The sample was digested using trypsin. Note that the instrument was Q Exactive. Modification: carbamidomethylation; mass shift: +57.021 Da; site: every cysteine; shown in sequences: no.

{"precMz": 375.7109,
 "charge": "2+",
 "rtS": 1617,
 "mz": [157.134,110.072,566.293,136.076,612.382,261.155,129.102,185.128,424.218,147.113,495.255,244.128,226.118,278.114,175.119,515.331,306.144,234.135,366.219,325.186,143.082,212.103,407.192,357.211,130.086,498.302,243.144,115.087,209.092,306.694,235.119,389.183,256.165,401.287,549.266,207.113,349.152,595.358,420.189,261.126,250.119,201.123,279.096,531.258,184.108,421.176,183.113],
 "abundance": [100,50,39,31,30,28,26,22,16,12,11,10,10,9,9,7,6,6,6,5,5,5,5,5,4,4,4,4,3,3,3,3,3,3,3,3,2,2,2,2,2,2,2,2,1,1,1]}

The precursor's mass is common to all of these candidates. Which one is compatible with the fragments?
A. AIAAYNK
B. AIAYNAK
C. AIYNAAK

Answer: A
Series b and y, matched ions: 7 for A, 5 for B and 3 for C.

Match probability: 99%
Peak identities: 115.087 internal AA-CO, 129.102 y1-H2O, 130.086 y1-NH3, 136.076 immonium Y, 143.082 internal AA, 147.113 y1, 157.134 a2, 185.128 b2, 243.144 y2-H2O, 244.128 y2-NH3, 250.119 internal YN-CO, 256.165 b3, 261.155 y2, 278.114 internal YN, 306.144 internal AAY, 349.152 internal AYN, 407.192 y3-NH3, 420.189 internal AAYN, 424.218 y3, 495.255 y4, 549.266 y5-NH3, 566.293 y5